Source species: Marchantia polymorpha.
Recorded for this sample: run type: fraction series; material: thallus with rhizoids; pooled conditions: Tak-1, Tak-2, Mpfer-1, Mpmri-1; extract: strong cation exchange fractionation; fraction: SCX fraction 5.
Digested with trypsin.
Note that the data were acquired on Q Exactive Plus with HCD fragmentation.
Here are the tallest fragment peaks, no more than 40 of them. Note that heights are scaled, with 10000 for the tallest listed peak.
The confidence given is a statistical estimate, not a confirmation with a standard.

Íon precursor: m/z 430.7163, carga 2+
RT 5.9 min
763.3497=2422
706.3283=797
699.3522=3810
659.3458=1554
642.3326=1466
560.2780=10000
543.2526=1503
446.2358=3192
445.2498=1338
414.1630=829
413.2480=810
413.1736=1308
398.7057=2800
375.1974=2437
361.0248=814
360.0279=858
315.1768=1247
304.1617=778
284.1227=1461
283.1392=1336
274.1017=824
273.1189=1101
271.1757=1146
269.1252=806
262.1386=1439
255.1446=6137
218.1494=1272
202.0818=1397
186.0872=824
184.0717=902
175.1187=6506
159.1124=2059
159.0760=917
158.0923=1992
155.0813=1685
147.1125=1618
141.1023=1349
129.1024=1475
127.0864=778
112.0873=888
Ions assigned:
y1 +R: 175.1187
y2 +E: 304.1617
y3 +A: 375.1974
y4 +A: 446.2358
y5 +N: 560.2780
y6 +V: 659.3458
b3 +GGS: 202.0818
y1-NH3: 158.0923
y5-NH3: 543.2526
b3-H2O: 184.0717
b4-H2O: 283.1392
int NA: 186.0872
immonium R-NH3: 112.0873
Call: GGSVNAAER (secure, 99%)
Modifications: none
Calculated mass: 859.4148 Da
Mass error: +3.8 ppm
Intensity explained: 44%
Bond coverage: 6 of 8
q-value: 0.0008
Stretches of unproven order: G1-S3